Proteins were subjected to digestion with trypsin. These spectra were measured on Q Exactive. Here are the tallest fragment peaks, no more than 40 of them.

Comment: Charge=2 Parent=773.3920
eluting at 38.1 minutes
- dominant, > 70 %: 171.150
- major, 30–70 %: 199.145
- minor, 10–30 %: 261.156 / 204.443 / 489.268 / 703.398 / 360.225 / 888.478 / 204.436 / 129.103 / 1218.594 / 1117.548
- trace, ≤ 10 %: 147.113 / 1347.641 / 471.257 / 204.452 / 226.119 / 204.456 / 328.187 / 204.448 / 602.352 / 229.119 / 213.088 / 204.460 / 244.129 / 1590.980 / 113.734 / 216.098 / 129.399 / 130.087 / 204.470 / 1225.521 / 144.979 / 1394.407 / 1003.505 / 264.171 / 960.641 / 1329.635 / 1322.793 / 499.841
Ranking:
- VVETNDGQTIEVNK (0.99)
PTMs: none
Calculated monoisotopic mass: 1544.7682 Da
Cleavage: one end was not made by the enzyme
Order not shown by the fragments: G7-Q8
Annotated peaks: a_2 171.150, b_2 199.145, y_2 261.156, y_4 489.268, y_6 703.398, y_3 360.225, y_8 888.478, y_1-H2O 129.103, y_11 1218.594, y_10 1117.548, y_1 147.113, y_12 1347.641, y_4-H2O 471.257, b_3 328.187, y_5 602.352, internal-VE 229.119, y_2-NH3 244.129, internal-TN 216.098, y_1-NH3 130.087, y_9 1003.505, y_12-H2O 1329.635